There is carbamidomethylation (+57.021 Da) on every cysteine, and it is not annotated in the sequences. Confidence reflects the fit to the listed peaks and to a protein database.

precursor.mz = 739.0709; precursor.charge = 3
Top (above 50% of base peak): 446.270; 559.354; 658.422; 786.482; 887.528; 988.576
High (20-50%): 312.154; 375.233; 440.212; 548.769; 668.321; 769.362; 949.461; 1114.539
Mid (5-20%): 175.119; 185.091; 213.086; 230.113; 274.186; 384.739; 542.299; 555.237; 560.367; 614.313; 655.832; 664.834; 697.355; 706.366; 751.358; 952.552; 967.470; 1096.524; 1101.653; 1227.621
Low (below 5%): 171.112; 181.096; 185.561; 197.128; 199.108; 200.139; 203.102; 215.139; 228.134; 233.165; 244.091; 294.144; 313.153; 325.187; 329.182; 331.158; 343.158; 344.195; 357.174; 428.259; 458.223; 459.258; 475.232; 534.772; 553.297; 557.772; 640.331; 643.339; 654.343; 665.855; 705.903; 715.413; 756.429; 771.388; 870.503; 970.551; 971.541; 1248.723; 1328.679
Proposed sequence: DPVQDITPTFLTTQVLATVR
Reliability: 0.95
Intensity explained: 85%; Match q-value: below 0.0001; From protein: GMP synthase (glutamine-hydrolyzing) (NEZAVI_LOCUS15272, A0A9P0HT90); Location: 558-577; Observed mass: 2214.191 Da; Residues the ladder does not order: D1-P2, P8-T9
Interpreted peaks:
171.112 → int. TP-28
175.119 → y1
181.096 → int. TP-18
185.091 → a2
197.128 → int. PV
199.108 → int. TP
200.139 → int. VQ-28
203.102 → int. TT
213.086 → b2
215.139 → int. IT
228.134 → int. VQ
230.113 → int. TQ
244.091 → int. QD
274.186 → y2
294.144 → b3-18
312.154 → b3
325.187 → int. PVQ
329.182 → int. TQV
331.158 → int. TTQ
343.158 → int. VQD
357.174 → int. QDI
375.233 → y3
384.739 → y7-18(2+)
428.259 → y4-18
440.212 → b4
446.270 → y4
458.223 → int. QDIT
459.258 → int. PTFL
553.297 → int. PVQDI
555.237 → b5
559.354 → y5
640.331 → a6
654.343 → int. PVQDIT
658.422 → y6
668.321 → b6
751.358 → b7-18
769.362 → b7
786.482 → y7
870.503 → y8-17
887.528 → y8
949.461 → b9-18
967.470 → b9
971.541 → y9-17
988.576 → y9
1096.524 → b10-18
1101.653 → y10
1114.539 → b10
1227.621 → b11
1248.723 → y11
1328.679 → b12

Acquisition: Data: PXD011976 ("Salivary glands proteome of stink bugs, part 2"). The biological source of the sample is Nezara viridula. Experimental condition: material: salivary glands; sex and stage: mature female; extract: soluble protein extract, trypsin digest. The sample was digested using trypsin. Data were collected on Q Exactive Plus.